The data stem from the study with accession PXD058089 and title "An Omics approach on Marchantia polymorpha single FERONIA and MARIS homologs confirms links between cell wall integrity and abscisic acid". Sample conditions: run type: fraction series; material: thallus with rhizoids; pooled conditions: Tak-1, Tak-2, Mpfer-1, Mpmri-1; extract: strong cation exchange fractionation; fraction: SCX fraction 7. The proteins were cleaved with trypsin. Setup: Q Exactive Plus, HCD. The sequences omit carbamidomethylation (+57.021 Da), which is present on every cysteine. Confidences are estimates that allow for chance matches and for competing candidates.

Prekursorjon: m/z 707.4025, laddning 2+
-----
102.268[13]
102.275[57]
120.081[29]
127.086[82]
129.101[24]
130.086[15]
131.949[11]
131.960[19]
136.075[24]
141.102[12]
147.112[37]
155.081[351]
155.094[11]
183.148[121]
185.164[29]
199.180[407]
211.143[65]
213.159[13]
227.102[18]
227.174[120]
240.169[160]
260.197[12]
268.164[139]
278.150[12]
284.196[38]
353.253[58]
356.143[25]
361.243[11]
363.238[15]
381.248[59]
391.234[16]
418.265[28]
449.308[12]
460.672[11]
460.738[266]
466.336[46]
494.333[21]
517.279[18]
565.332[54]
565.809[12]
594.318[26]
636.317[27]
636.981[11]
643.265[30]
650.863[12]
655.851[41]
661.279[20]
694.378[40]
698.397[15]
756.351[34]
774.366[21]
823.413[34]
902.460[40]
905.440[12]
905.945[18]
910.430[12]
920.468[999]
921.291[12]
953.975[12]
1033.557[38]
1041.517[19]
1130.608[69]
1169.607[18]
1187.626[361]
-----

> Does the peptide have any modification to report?
None to report.

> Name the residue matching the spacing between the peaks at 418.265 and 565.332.
Peak-to-peak difference 147.067; matches phenylalanine (F), residue mass 147.068.

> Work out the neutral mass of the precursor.
1412.790 Da; that is (m/z − 1.00728) times 2.

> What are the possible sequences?
LIGPIPEEFGTIK 99%

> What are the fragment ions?
920.468: y8
199.180: a2
1187.626: y11
155.081: int(GP)
460.738: y8(2+)
268.164: int(IGP)
183.148: int(PI-CO)
227.174: b2
127.086: int(GP-CO)
1130.608: y10
211.143: int(PI)
381.248: b4
353.253: a4
565.332: y5
466.336: a5
902.460: y8-H2O
694.378: y6
284.196: b3
1033.557: y9
147.112: y1
823.413: y7
120.081: imm. F
418.265: y4
594.318: y11(2+)
356.143: int(PEE)
129.101: y1-H2O
494.333: b5
661.279: int(PEEFGT)
1169.607: y11-H2O
227.102: int(PE)
517.279: y9(2+)
130.086: y1-NH3
363.238: b4-H2O
698.397: prec-H2O(2+)
260.197: y2
565.809: y10(2+)
650.863: y12(2+)
361.243: y3

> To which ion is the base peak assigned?
Peak at m/z 920.468, assigned y8: the last 8 residues (PEEFGTIK), charge 1+.

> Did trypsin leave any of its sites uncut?
No site was missed.

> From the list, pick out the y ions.
y1, y2, y3, y4, y5, y6, y7, y8, y9, y10, y11 and y12.